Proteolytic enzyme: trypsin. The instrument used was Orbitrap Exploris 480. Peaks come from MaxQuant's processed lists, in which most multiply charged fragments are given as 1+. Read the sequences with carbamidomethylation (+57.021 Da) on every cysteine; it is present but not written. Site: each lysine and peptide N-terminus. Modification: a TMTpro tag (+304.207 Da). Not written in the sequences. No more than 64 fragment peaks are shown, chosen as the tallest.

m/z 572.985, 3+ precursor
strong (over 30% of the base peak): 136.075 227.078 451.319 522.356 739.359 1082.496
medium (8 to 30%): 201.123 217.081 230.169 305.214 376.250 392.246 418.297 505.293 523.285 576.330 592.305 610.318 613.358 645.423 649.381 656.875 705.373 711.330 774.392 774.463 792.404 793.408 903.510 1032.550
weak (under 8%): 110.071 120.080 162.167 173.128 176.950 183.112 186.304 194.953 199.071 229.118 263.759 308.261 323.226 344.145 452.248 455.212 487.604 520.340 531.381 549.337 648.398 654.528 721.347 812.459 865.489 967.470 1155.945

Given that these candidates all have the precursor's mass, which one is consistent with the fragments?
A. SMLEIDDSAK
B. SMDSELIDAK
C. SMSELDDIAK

Answer: C
The number of matched b and y ions is 4 for A, 5 for B and 9 for C.

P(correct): 0.99
Matched peaks: internal-SE-18 at 199.071; internal-LD-28 at 201.123; internal-SE at 217.081; internal-LD at 229.118; whole tag at 305.214; internal-LDD at 344.145; b1 at 392.246; y1 at 451.319; y2 at 522.356; b2 at 523.285; b3-18 at 592.305; b3 at 610.318; b4-18 at 721.347; b4 at 739.359; y5 at 865.489; b6 at 967.470; b7 at 1082.496